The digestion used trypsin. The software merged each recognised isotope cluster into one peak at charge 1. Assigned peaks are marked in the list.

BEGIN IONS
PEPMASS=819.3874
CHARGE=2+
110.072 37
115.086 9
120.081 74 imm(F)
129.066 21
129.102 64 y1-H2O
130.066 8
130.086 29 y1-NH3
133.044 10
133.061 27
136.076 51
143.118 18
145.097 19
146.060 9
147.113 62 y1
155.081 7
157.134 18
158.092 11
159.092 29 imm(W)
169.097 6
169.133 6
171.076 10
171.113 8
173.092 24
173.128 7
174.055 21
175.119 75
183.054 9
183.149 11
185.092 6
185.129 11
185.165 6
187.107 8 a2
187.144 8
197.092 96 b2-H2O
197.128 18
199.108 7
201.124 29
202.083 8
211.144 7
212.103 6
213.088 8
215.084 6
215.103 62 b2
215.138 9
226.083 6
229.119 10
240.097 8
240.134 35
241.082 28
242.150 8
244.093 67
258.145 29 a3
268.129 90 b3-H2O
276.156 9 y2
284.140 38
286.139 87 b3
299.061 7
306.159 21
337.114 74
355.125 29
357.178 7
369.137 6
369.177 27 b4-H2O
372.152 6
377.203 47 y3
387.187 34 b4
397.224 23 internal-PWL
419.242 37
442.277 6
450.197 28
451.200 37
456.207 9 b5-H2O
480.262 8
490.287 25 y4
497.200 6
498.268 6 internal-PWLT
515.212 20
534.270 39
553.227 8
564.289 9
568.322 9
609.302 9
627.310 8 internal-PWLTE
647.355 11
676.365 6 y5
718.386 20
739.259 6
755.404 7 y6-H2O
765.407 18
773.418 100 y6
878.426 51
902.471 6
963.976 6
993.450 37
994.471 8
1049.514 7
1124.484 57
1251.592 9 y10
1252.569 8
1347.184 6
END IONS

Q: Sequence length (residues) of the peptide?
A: It contains 14 residues.

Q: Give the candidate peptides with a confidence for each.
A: (+42.01)-ATATSDFEPWLTEK
Assignment confidence: almost certain, 99%

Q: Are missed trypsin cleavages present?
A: Count: 0.

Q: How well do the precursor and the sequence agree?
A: m/z calculated: 819.3883. Resulting error: -1.1 ppm.